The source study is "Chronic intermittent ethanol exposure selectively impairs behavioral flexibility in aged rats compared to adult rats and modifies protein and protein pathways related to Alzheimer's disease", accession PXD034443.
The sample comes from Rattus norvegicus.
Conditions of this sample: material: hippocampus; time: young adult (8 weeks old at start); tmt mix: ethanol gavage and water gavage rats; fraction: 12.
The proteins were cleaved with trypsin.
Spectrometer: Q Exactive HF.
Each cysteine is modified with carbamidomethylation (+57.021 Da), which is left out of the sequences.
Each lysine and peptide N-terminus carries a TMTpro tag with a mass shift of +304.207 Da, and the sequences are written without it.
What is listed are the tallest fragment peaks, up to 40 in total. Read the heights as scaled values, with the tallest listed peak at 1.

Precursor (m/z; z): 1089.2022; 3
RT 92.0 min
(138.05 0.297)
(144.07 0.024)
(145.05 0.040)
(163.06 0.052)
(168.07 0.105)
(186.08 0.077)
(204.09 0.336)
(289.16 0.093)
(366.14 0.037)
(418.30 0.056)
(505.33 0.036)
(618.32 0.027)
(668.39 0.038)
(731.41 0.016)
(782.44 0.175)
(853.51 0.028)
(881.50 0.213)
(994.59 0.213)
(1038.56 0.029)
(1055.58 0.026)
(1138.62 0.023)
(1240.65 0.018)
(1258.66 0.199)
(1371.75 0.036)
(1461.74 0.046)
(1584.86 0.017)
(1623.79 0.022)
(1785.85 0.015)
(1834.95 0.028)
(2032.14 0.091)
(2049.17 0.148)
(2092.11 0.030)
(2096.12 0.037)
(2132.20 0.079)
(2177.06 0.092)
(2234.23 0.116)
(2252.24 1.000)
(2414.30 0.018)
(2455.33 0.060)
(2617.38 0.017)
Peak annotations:
289.16 y2 +NR
618.32 y5 +TLD
731.41 y6 +L
1055.58 y9 +PLN
418.30 b1 +L
505.33 b2 +S
668.39 b3 +Y
782.44 b4 +N
881.50 b5 +V
994.59 b6 +I
1038.56 y9-NH3
853.51 a5
138.05 HexNAc fragment oxonium
144.07 HexNAc fragment oxonium
168.07 HexNAc-2H2O oxonium
186.08 HexNAc-H2O oxonium
204.09 HexNAc oxonium
366.14 HexHexNAc oxonium
2049.17 Y0
2252.24 Y1
2455.33 Y2
2617.38 Y3
First choice: LSYNVIPLN[+1216.4229]LTLDNR - 0.90
Mods: an N-glycan of composition HexNAc2Hex5 on N9
Monoisotopic mass: 3264.5819 Da
Explained intensity: 76%
Cleavages seen: 9 of 14
Protein match: Gamma-aminobutyric acid receptor subunit beta-2 (Gabrb2, P63138)
Location: 96-110
Organism: Rattus norvegicus
Measured neutral mass: 3264.585 Da
Order taken from the database: P7-N9, T11-D13, N14-R15